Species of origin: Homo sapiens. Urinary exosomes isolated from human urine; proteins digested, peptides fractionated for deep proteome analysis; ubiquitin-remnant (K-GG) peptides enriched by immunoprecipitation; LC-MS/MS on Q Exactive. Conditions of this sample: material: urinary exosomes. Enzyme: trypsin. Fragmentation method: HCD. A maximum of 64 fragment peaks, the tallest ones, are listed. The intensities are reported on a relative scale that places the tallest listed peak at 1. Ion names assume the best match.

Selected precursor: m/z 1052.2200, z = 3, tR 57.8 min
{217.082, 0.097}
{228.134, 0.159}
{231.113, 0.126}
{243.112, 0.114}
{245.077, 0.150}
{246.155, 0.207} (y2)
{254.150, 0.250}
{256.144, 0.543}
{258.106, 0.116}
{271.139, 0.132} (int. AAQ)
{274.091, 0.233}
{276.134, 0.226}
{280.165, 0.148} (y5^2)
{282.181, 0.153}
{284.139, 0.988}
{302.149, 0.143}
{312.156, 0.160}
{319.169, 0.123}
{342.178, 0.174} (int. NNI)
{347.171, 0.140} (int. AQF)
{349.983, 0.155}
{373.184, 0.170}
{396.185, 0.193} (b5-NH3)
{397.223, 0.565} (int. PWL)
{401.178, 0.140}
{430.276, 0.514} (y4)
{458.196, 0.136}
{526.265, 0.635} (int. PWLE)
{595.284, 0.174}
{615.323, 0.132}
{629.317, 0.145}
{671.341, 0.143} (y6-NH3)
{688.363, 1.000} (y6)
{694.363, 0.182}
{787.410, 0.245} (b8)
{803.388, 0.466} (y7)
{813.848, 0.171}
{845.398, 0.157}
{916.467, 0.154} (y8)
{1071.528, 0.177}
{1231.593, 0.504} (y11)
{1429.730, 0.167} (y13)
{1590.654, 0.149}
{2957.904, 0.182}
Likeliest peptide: AAAAQFQVPWLESVLIVVSNNIDEEALAR picked at isotope +1
Assignment confidence: 55%
Other possibilities: AAAAQ(+0.98)FQVPWLESVLIVVSNNIDEEALAR, probability 20%; AAAAQFQ(+0.98)VPWLESVLIVVSNNIDEEALAR, probability 15%
Precursor neutral mass: 3153.638 Da (M+1 peak)